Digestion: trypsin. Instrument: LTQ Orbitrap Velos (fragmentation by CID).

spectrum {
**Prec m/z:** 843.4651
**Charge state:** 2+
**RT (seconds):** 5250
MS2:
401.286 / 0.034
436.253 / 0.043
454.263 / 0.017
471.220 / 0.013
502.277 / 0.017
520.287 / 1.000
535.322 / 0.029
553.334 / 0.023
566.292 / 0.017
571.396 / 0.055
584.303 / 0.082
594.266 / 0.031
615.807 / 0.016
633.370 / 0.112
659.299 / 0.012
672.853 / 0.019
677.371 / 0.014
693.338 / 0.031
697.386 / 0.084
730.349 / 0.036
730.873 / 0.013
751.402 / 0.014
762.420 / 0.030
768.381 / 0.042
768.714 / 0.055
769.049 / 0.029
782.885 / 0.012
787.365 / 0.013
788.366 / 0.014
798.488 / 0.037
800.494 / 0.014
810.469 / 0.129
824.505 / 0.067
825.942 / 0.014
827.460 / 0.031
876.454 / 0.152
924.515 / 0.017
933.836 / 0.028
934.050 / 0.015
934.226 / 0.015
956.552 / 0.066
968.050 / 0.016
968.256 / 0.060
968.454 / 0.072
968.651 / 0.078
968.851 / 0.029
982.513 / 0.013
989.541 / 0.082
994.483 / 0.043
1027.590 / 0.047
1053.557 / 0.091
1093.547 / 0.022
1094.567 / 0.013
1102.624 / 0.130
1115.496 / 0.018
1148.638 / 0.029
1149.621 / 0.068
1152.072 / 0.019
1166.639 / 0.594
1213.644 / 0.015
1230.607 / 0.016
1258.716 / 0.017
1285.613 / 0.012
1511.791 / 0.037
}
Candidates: {"AIDAGGVLINEIPTFR": "99%"}
Modified residues: none | Calculated monoisotopic mass: 1684.9148 Da | Error: +0.5 ppm | Bonds covered: 8 of 15 | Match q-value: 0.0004 | Residues whose order the peaks leave open: A1-I2, D3-G5, G6-V7, P13-R16
Annotation:
mz,ion
520.287,y4
633.370,y5
762.420,y6
876.454,y7
989.541,y8
1102.624,y9
1258.716,y11
751.402,y14++
584.303,b7
697.386,b8
810.469,b9
924.515,b10
1053.557,b11
1166.639,b12
502.277,y4-H2O
566.292,b7-H2O
1148.638,b12-H2O
1149.621,b12-NH3